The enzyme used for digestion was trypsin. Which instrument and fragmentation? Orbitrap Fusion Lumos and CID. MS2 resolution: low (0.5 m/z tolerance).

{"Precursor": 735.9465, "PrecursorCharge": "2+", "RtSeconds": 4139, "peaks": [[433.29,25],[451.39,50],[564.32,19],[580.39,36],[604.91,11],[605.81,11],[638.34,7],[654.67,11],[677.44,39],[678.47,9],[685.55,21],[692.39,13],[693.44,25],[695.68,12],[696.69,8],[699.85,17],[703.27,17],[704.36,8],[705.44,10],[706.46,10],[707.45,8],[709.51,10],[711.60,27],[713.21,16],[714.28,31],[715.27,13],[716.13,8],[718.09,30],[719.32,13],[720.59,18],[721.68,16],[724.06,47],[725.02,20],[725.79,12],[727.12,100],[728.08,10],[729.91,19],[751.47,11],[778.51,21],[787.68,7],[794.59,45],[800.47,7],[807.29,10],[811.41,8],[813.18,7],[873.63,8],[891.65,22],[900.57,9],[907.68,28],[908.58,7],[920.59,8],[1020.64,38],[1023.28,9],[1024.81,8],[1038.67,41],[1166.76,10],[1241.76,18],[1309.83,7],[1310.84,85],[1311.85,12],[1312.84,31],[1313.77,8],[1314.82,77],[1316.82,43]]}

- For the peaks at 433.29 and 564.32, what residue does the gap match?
  They sit 131.03 apart, and that matches methionine (M) (residue mass 131.04).

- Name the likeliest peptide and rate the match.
  [+304.2071]-QMLTLEK[+304.2071], 0.98

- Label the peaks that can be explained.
  451.39  y_1+
580.39  y_2+
693.44  y_3+
794.59  y_4+
907.68  y_5+
1038.67  y_6+
433.29  b_1+
564.32  b_2+
677.44  b_3+
778.51  b_4+
891.65  b_5+
1020.64  b_6+
873.63  b_5-H2O+
727.12  p-H2O++
678.47  b_3+ isotope
908.58  y_5+ isotope

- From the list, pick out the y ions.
  y1, y2, y3, y4, y5 and y6.

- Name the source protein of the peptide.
  Dynamin (shi, P27619), residues 298 to 304; number of other genes with the same peptide: 1.

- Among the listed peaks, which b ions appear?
  b1, b2, b3, b4, b5 and b6.